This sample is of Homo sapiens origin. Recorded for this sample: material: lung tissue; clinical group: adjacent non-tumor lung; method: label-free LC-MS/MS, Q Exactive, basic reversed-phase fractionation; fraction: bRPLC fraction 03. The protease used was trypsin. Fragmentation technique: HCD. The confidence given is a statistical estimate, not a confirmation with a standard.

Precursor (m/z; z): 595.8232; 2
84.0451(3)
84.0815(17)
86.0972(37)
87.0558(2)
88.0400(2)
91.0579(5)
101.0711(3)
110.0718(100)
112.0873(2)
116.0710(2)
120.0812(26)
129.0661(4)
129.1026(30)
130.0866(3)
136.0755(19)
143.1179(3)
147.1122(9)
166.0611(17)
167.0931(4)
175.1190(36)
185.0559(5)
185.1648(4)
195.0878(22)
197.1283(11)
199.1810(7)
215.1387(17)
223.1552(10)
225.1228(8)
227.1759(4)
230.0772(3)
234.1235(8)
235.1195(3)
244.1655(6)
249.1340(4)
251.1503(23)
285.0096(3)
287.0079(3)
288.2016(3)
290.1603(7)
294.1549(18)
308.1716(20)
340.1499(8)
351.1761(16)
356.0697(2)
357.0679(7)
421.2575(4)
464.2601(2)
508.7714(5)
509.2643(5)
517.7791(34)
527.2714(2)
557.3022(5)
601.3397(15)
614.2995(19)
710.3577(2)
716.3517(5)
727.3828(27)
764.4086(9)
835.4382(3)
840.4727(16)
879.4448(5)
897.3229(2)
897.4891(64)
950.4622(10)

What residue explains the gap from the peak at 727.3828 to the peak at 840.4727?
A difference of 113.0899 is observed; it matches leucine or isoleucine (L/I), residue mass 113.0841.

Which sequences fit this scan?
[Carbamyl]-IHGILSNTHR
Match probability: 99%
Close rivals: none

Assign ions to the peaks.
175.1190: y1 | 527.2714: y4 | 614.2995: y5 | 727.3828: y6 | 840.4727: y7 | 897.4891: y8 | 517.7791: y9^2 | 294.1549: b2 | 351.1761: b3 | 464.2601: b4 | 508.7714: b9^2 | 509.2643: y4-H2O | 710.3577: y6-NH3 | 129.1026: a1 | 167.0931: internal HG-CO | 195.0878: internal HG | 199.1810: internal IL-CO | 227.1759: internal IL | 308.1716: internal HGI | 421.2575: internal HGIL | 86.0972: imm L/I | 87.0558: imm N | 110.0718: imm H | 112.0873: imm R-NH3

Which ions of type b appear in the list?
b2, b3, b4 and b9.

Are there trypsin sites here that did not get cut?
None present.

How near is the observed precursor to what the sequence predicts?
Referenced to the computed m/z of 595.8231, the error is +0.2 ppm.

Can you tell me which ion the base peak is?
m/z 110.0718 is due to imm H, that is, the immonium ion of histidine.